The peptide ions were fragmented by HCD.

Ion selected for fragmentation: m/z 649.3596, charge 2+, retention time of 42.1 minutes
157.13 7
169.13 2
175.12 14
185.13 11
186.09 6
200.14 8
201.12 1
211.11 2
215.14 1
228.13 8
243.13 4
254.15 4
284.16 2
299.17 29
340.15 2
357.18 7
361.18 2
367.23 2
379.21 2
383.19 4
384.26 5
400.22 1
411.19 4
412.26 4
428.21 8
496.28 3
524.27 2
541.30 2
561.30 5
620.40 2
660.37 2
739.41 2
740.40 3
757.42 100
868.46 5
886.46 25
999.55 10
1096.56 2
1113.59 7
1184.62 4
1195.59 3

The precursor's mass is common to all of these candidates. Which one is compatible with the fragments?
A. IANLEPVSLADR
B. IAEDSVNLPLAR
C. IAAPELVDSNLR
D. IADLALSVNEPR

A, namely IANLEPVSLADR. Matches (b and y ions) = 14 for A, 4 for B, 4 for C and 4 for D.

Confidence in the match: near certain, 99%
Annotated peaks:
mz,ion
757.42,y7
299.17,b3
886.46,y8
175.12,y1
185.13,b2
999.55,y9
200.14,NL-CO internal
228.13,NL internal
428.21,ANLE internal
357.18,NLE internal
1113.59,y10
157.13,a2
186.09,AN internal
561.30,y5
868.46,y8-H2O
384.26,a4
412.26,b4
243.13,LE internal
1184.62,y11
740.40,y7-NH3
524.27,b5-NH3
361.18,y3
660.37,y6
739.41,y7-H2O
541.30,b5
379.21,y7²⁺
284.16,PVS internal
1096.56,y10-NH3
215.14,LE-CO internal
201.12,SL internal